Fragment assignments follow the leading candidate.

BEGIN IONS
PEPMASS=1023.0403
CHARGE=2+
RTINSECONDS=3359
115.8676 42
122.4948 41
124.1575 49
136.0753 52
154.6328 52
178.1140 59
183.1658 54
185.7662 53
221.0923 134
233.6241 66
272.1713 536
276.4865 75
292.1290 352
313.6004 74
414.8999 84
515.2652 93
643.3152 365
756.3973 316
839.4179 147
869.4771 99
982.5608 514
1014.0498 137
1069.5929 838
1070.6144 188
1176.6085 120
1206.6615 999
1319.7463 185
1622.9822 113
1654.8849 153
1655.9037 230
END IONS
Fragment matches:
y2 272.1713
y4 515.2652
y5 643.3152
y6 756.3973
y7 869.4771
y8 982.5608
y9 1069.5929
y10 1206.6615
y11 1319.7463
y14 1654.8849
b2 221.0923
b3 292.1290
b8 839.4179
b11 1176.6085
prec-H2O^2 1014.0498
imm(Y) 136.0753
Candidates, best first:
* YGAVTSFLHSLIIQNEPR (very strong, 99%)
Formula: C93H145N25O27; Monoisotopic mass: 2044.0742 Da; Precursor error: -4.0 ppm; Backbone bonds with an ion: 12 of 17; Source protein: F-box only protein 4 (FBXO4, Q9UKT5); Protein positions: 161-178; Organism: Homo sapiens; Precursor neutral mass: 2044.066 Da; Order not fixed by the main ion series: Y1-G2, T5-F7, N15-E16, P17-R18

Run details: The biological material was derived from Homo sapiens. How were the ions fragmented? By HCD.